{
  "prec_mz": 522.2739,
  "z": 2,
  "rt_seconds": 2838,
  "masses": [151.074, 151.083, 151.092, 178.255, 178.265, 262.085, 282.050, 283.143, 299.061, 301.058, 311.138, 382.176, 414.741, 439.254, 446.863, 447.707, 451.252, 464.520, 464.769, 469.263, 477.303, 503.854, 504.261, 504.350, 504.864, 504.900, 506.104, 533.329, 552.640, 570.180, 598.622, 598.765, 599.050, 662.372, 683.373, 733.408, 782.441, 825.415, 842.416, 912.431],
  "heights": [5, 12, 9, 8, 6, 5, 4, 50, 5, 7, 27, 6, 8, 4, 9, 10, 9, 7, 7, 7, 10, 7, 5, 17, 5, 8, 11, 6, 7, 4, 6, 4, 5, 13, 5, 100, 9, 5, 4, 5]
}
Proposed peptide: YFAEKVSSL
Match confidence: 99%
Monoisotopic mass: 1042.5335 Da; Error: -0.3 ppm; Explained intensity: 47%; Protein: Cysteine-rich protein 2 (CRIP2, P52943); Location: 13-21; Precursor neutral mass: 1042.533 Da; Stretches of unproven order: Y1-F2, K5-S7, S8-L9
Peaks accounted for:
y7+	733.408
a2+	283.143
b2+	311.138
y6+	662.372
y5+	533.329
b3+	382.176
b7+	825.415

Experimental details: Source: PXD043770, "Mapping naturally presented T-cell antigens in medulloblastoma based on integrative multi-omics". Species sampled: Homo sapiens. The sample: material: brain tumor tissue; clinical group: medulloblastoma; extract: HLA class I immunoprecipitation (W6/32). Proteolytic digestion was not part of the sample preparation. Data were collected with CID fragmentation on Orbitrap Fusion Lumos.